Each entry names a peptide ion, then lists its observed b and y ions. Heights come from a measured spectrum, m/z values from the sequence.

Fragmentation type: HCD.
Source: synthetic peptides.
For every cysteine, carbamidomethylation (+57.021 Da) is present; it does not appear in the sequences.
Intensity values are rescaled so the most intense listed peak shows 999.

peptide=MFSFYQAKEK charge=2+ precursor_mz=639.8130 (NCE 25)
- 147.113 = 98 [y1]
- 276.155 = 91 [y2]
- 279.116 = 446 [b2]
- 366.148 = 178 [b3]
- 383.708 = 12 [y6(2+)]
- 404.250 = 71 [y3]
- 457.243 = 21 [y7(2+)]
- 475.287 = 117 [y4]
- 500.759 = 411 [y8(2+)]
- 513.217 = 19 [b4]
- 574.293 = 397 [y9(2+)]
- 603.346 = 126 [y5]
- 676.280 = 16 [b5]
- 766.409 = 322 [y6]
- 804.339 = 18 [b6]
- 875.376 = 30 [b7]
- 913.478 = 237 [y7]
- 1000.510 = 999 [y8]
- 1003.471 = 24 [b8]
- 1132.513 = 88 [b9]
- 1147.578 = 190 [y9]

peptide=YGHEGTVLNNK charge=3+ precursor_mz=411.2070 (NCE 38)
- 131.081 = 27 [y2(2+)]
- 147.113 = 293 [y1]
- 221.092 = 19 [b2]
- 244.645 = 20 [y4(2+)]
- 261.156 = 999 [y2]
- 272.611 = 12 [b5(2+)]
- 323.135 = 487 [b6(2+)]
- 358.151 = 507 [b3]
- 375.199 = 972 [y3]
- 487.194 = 191 [b4]
- 488.283 = 802 [y4]
- 534.775 = 8 [y10(2+)]
- 544.215 = 163 [b5]
- 587.351 = 107 [y5]
- 645.263 = 207 [b6]
- 744.331 = 41 [b7]
- 745.420 = 15 [y7]
- 874.463 = 11 [y8]

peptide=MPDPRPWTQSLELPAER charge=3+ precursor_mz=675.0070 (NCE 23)
- 175.119 = 31 [y1]
- 229.101 = 57 [b2]
- 236.629 = 56 [y4(2+)]
- 293.171 = 18 [y5(2+)]
- 344.127 = 147 [b3]
- 375.199 = 16 [y3]
- 414.235 = 35 [y7(2+)]
- 457.751 = 22 [y8(2+)]
- 472.251 = 411 [y4]
- 491.234 = 35 [b8(2+)]
- 521.780 = 23 [y9(2+)]
- 555.263 = 149 [b9(2+)]
- 585.336 = 189 [y5]
- 597.281 = 18 [b5]
- 598.779 = 153 [b10(2+)]
- 655.322 = 128 [b11(2+)]
- 665.344 = 45 [y11(2+)]
- 713.870 = 25 [y12(2+)]
- 714.378 = 375 [y6]
- 719.843 = 295 [b12(2+)]
- 776.385 = 176 [b13(2+)]
- 827.462 = 102 [y7]
- 840.447 = 999 [y14(2+)]
- 880.413 = 22 [b7]
- 897.960 = 175 [y15(2+)]
- 914.494 = 164 [y8]
- 924.951 = 17 [b16(2+)]
- 946.487 = 621 [y16(2+)]
- 981.461 = 25 [b8]
- 1042.553 = 29 [y9]
- 1109.520 = 27 [b9]
- 1196.552 = 30 [b10]

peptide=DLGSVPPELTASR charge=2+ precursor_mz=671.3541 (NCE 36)
- 175.119 = 30 [y1]
- 229.118 = 237 [b2]
- 262.151 = 14 [y2]
- 286.140 = 95 [b3]
- 373.172 = 74 [b4]
- 387.211 = 120 [y7(2+)]
- 434.236 = 29 [y4]
- 435.738 = 265 [y8(2+)]
- 472.240 = 14 [b5]
- 547.320 = 69 [y5]
- 676.362 = 36 [y6]
- 773.415 = 165 [y7]
- 870.468 = 999 [y8]
- 908.472 = 12 [b9]
- 969.536 = 60 [y9]
- 1056.568 = 23 [y10]
- 1113.590 = 74 [y11]

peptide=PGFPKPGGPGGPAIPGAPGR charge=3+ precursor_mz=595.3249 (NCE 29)
- 155.081 = 93 [b2]
- 175.119 = 7 [y1]
- 277.656 = 302 [y6(2+)]
- 302.150 = 87 [b3]
- 329.193 = 34 [y3]
- 334.198 = 11 [y7(2+)]
- 399.203 = 12 [b4]
- 400.230 = 15 [y4]
- 418.243 = 21 [y9(2+)]
- 446.737 = 6 [b10(2+)]
- 457.252 = 77 [y5]
- 475.248 = 59 [b11(2+)]
- 523.775 = 58 [b12(2+)]
- 527.298 = 24 [b5]
- 554.305 = 999 [y6]
- 559.293 = 246 [b13(2+)]
- 615.835 = 54 [b14(2+)]
- 629.339 = 54 [y15(2+)]
- 664.362 = 4 [b15(2+)]
- 667.389 = 49 [y7]
- 681.372 = 9 [b7]
- 693.386 = 14 [y16(2+)]
- 728.391 = 8 [b17(2+)]
- 738.426 = 38 [y8]
- 741.912 = 100 [y17(2+)]
- 815.447 = 25 [y18(2+)]
- 835.478 = 35 [y9]
- 843.957 = 51 [y19(2+)]
- 892.468 = 33 [b10]
- 949.489 = 71 [b11]
- 1117.579 = 93 [b13]
- 1230.663 = 73 [b14]
- 1257.670 = 17 [y15]

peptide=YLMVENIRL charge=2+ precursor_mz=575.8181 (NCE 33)
- 132.102 = 14 [y1]
- 277.155 = 318 [b2]
- 288.203 = 36 [y2]
- 401.287 = 11 [y3]
- 408.195 = 31 [b3]
- 437.744 = 11 [y7(2+)]
- 515.330 = 105 [y4]
- 644.373 = 330 [y5]
- 743.441 = 440 [y6]
- 874.482 = 999 [y7]
- 987.566 = 125 [y8]

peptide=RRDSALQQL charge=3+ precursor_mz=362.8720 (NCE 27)
- 132.102 = 218 [y1]
- 214.622 = 36 [b3(2+)]
- 258.138 = 52 [b4(2+)]
- 293.656 = 321 [b5(2+)]
- 350.198 = 999 [b6(2+)]
- 414.228 = 737 [b7(2+)]
- 478.257 = 206 [b8(2+)]
- 699.390 = 60 [b6]